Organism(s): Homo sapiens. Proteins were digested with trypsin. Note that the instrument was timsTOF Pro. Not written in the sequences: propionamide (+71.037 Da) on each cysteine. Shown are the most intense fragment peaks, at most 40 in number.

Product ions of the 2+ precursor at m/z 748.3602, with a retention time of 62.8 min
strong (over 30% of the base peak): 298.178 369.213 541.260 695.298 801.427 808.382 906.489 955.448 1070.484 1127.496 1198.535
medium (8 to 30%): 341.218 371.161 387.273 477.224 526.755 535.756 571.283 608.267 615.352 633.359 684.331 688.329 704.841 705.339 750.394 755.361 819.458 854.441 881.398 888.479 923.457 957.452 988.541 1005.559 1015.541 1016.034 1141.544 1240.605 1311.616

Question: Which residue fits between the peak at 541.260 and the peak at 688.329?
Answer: The residue matching the gap of 147.069 is phenylalanine (F), residue mass 147.068.

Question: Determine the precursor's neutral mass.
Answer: Applying (m/z − 1.00728) × 2 yields 1494.706 Da.

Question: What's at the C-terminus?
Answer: Arginine, i.e. R.

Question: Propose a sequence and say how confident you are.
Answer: {"SPLAGDFISMQCR": 0.99}

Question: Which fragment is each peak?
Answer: y9 1127.496, y5 695.298, y10 1198.535, y6 808.382, y8 1070.484, b6 541.260, b3 298.178, y7 955.448, b8 801.427, b4 369.213, y12^2+i 705.339, b7 688.329, y12^2 704.841, y4 608.267, y11 1311.616, y3 477.224, a4 341.218

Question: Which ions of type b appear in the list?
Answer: b3, b4, b6, b7 and b8.